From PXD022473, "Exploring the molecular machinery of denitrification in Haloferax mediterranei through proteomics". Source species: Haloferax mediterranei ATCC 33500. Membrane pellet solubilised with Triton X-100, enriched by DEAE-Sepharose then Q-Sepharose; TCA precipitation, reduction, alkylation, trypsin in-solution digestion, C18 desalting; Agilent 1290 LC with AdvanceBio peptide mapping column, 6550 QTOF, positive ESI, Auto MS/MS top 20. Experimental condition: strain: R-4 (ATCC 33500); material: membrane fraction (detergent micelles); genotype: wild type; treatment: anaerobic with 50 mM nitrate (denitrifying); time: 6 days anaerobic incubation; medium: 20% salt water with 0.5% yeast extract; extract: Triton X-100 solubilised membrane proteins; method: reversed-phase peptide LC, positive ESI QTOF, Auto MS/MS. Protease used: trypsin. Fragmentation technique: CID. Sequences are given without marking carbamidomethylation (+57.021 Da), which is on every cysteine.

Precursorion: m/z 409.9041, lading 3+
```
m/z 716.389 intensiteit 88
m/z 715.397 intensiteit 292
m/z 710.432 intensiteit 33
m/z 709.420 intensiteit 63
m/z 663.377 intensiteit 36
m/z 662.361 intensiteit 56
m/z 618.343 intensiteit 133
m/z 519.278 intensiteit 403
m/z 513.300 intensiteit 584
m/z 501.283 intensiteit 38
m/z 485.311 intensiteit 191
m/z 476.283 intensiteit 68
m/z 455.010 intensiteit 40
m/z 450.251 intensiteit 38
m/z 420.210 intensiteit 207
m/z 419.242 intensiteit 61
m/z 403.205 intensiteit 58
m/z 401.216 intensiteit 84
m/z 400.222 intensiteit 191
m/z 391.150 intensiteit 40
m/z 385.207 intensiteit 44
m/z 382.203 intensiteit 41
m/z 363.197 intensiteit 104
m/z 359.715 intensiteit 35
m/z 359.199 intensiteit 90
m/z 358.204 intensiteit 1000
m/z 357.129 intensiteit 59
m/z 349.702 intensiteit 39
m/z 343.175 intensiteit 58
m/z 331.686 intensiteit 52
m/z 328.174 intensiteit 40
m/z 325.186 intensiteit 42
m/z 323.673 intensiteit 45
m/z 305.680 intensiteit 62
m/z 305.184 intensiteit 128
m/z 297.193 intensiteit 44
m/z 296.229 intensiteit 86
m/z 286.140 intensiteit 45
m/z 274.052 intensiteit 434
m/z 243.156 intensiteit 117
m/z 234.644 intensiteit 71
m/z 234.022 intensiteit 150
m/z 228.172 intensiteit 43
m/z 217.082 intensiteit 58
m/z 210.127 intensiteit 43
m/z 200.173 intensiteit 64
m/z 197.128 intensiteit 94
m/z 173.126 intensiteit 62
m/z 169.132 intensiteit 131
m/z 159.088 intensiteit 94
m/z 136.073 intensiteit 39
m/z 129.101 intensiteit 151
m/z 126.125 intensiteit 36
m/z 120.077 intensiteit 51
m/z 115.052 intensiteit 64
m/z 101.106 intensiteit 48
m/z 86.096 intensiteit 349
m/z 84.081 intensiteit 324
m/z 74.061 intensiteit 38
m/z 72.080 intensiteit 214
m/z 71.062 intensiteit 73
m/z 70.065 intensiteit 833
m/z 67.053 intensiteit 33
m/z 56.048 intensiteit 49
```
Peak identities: 74.06 -> y1++, 305.18 -> y3, 420.21 -> y4, 519.28 -> y5, 618.34 -> y6, 715.40 -> y7, 358.20 -> y7++, 228.17 -> b2, 400.22 -> b4, 513.30 -> b5, 305.68 -> b6++, 709.42 -> b7, 129.10 -> y1-H2O, 325.19 -> b3-H2O, 382.20 -> b4-H2O, 101.11 -> a1, 200.17 -> a2, 485.31 -> a5, 169.13 -> internal-PV-CO, 197.13 -> internal-PV, 286.14 -> internal-N(+0.98)GI, 385.21 -> internal-VN(+0.98)GI, 70.07 -> Imm-P, 72.08 -> Imm-V, 84.08 -> Imm-K-NH3, 86.10 -> Imm-L/I
Interpretation: KVN(+0.98)GIPVVDGTK (95%)
Mods: deamidation on N3 | Chemical formula: C54H94N14O18 | Calculated mass: 1226.6871 Da | Explained intensity: 68% | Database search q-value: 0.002 | Protein: Nitrous-oxide reductase (nosZ, I3R9L6) | Protein's organism: Haloferax mediterranei | Precursor neutral mass: 1226.690 Da | Residues whose order the peaks leave open: K1-V2, N3-G4, G10-T11